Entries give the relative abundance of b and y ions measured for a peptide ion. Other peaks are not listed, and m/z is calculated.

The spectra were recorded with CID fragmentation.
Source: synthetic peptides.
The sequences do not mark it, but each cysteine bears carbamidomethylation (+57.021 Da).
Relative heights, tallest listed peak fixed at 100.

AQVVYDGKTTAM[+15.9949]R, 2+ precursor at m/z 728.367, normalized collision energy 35
200.10 / 1 [b2]
299.17 / 42 [b3]
322.15 / 2 [y2]
362.19 / 2 [y6^2]
390.71 / 3 [y7^2]
393.19 / 4 [y3]
398.24 / 18 [b4]
431.23 / 1 [b8^2]
448.22 / 2 [y8^2]
494.24 / 10 [y4]
529.75 / 13 [y9^2]
532.27 / 3 [b10^2]
561.30 / 9 [b5]
567.79 / 1 [b11^2]
579.28 / 49 [y10^2]
595.29 / 36 [y5]
628.82 / 45 [y11^2]
641.31 / 2 [b12^2]
676.33 / 15 [b6]
692.85 / 5 [y12^2]
733.35 / 2 [b7]
780.40 / 73 [y7]
861.45 / 7 [b8]
895.43 / 59 [y8]
962.49 / 9 [b9]
1058.49 / 100 [y9]
1063.54 / 3 [b10]
1134.58 / 3 [b11]
1157.56 / 41 [y10]
1256.63 / 21 [y11]
1281.61 / 3 [b12]
1384.69 / 1 [y12]

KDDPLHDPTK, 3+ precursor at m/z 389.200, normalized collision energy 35
147.11 / 7 [y1]
173.11 / 1 [y3^2]
180.08 / 1 [b3^2]
230.62 / 1 [y4^2]
244.13 / 1 [b2]
248.16 / 2 [y2]
285.15 / 1 [b5^2]
299.15 / 22 [y5^2]
345.21 / 100 [y3]
353.68 / 10 [b6^2]
355.70 / 1 [y6^2]
359.16 / 50 [b3]
404.22 / 90 [y7^2]
411.19 / 70 [b7^2]
456.21 / 5 [b4]
460.24 / 14 [y4]
461.74 / 9 [y8^2]
510.24 / 19 [b9^2]
519.25 / 24 [y9^2]
569.29 / 7 [b5]
597.30 / 18 [y5]
706.35 / 1 [b6]
710.38 / 1 [y6]
807.44 / 1 [y7]
821.38 / 1 [b7]
922.46 / 1 [y8]

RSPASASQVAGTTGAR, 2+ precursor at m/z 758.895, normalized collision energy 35
244.14 / 11 [b2]
246.16 / 1 [y2]
303.18 / 3 [y3]
341.19 / 2 [b3]
393.20 / 2 [b8^2]
404.23 / 8 [y4]
412.23 / 5 [b4]
474.25 / 1 [y10^2]
478.25 / 4 [b10^2]
499.26 / 5 [b5]
505.27 / 5 [y5]
553.28 / 2 [y12^2]
557.29 / 1 [b12^2]
562.29 / 18 [y6]
570.30 / 12 [b6]
607.81 / 5 [b13^2]
633.33 / 25 [y7]
636.32 / 3 [b14^2]
637.33 / 11 [y14^2]
657.33 / 13 [b7]
671.84 / 3 [b15^2]
680.84 / 7 [y15^2]
732.40 / 31 [y8]
785.39 / 18 [b8]
860.46 / 8 [y9]
884.46 / 47 [b9]
947.49 / 30 [y10]
955.50 / 53 [b10]
1012.52 / 21 [b11]
1018.53 / 16 [y11]
1105.56 / 21 [y12]
1113.56 / 23 [b12]
1176.60 / 7 [y13]
1214.61 / 12 [b13]
1271.63 / 10 [b14]
1273.65 / 100 [y14]
1342.67 / 63 [b15]
1360.68 / 86 [y15]